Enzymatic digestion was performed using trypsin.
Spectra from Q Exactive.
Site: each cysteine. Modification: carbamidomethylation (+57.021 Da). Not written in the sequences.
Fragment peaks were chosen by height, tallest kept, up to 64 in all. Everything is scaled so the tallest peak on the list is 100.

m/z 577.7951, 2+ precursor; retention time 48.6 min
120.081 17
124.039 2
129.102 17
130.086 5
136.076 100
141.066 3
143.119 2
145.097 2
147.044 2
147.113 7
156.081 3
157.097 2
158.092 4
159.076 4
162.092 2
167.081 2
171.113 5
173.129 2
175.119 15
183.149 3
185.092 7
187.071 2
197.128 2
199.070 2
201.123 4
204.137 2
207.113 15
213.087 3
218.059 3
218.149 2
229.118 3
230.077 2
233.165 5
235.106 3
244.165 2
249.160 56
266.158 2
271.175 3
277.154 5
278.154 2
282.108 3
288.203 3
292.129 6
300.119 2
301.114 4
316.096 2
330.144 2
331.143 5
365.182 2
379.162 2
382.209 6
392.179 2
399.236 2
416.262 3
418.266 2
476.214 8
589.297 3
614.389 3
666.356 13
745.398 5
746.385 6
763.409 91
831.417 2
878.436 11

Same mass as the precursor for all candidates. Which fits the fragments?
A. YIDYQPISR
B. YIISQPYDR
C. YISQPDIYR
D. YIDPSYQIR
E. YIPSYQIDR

Best fit: D
Matched b and y ions per candidate: 6 for A, 3 for B, 4 for C, 9 for D and 3 for E.

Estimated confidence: 99%
Explained peaks:
136.08,immonium Y
157.10,internal PS-CO
158.09,y1-NH3
167.08,internal PS-H2O
175.12,y1
185.09,internal PS
201.12,internal ID-CO
213.09,internal DP
229.12,internal ID
249.16,a2
271.18,y2-NH3
277.15,b2
282.11,internal DPS-H2O
288.20,y2
292.13,internal YQ
300.12,internal DPS
379.16,internal SYQ
382.21,y6^2
392.18,b3
399.24,y3-NH3
416.26,y3
476.21,internal PSYQ
589.30,internal PSYQI
666.36,y5
745.40,y6-H2O
746.39,y6-NH3
763.41,y6
878.44,y7